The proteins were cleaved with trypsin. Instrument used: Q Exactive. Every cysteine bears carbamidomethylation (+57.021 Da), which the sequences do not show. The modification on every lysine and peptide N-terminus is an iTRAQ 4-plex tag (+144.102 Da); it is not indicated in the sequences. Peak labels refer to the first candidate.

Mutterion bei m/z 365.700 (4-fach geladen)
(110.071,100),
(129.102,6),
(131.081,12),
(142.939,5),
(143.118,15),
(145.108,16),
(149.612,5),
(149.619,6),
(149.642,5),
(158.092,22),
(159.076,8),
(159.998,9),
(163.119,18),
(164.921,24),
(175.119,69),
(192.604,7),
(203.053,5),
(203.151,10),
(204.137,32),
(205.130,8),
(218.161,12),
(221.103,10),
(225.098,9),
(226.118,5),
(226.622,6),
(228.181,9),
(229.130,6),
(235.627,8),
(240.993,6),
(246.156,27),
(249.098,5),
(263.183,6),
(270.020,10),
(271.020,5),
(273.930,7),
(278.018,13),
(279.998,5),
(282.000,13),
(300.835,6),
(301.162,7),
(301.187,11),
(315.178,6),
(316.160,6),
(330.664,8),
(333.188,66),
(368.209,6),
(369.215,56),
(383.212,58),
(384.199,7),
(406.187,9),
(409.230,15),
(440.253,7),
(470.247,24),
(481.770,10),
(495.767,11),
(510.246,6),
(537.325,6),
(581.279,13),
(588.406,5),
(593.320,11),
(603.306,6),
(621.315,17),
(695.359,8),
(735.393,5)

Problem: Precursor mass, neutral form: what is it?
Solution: First m/z − 1.00728, then × 4: 1458.771 Da.

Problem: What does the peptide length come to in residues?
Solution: Its length is 10 residues.

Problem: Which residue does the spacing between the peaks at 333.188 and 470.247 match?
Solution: A difference of 137.059 is observed; it matches histidine (H), residue mass 137.059.

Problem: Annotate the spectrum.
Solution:
175.119,y1 +R
333.188,y3 +SA
470.247,y4 +H
235.627,y4²⁺
695.359,y6 +PQ
246.156,b1 +T
406.187,b2 +C
383.212,b4²⁺ +SK
495.767,b6²⁺ +PQ
158.092,y1-NH3
229.130,y2-NH3
315.178,y3-H2O
316.160,y3-NH3
226.622,y4-H2O²⁺
581.279,y5-NH3
218.161,a1
131.081,internal SA-CO
159.076,internal SA
225.098,internal HS
226.118,internal PQ
110.071,immonium H
145.108,whole tag

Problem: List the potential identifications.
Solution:
#1 TCSKPQHSAR (90%)

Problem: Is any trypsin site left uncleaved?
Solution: Count: 0.

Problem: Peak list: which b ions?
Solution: b1, b2, b4 and b6.